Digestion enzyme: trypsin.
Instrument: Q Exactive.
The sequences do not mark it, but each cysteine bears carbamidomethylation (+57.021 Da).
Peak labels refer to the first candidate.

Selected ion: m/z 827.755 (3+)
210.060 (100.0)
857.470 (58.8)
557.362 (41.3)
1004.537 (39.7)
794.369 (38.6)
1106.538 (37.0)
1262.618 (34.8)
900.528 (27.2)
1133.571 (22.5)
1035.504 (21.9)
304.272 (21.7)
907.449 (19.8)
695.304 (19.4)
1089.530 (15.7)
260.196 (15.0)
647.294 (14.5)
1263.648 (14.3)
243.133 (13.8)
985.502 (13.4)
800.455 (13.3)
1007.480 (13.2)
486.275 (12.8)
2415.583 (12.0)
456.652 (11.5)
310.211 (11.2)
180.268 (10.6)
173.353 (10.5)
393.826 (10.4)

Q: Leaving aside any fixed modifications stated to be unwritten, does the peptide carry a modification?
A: Yes. Mods: deamidation on N2.

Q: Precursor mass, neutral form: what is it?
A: 2480.243 Da, calculated as (m/z − 1.00728) × 3.

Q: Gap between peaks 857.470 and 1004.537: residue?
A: That is a gap of 147.067, so it matches phenylalanine (F) (residue mass 147.068).

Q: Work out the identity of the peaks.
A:
857.47: y8
557.36: y5
1004.54: y9
794.37: b7
1106.54: b10
1262.62: y11
1133.57: y10
1035.50: b9
907.45: b8
695.30: b6
1089.53: b10-NH3
260.20: y2
243.13: internal IE
800.46: y7

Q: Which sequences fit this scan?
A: FN[+0.9840]GFEVVLQAIEEFGENPTVIK
Estimated probability: 0.90
Competing matches: none

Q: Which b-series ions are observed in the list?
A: b6, b7, b8, b9 and b10.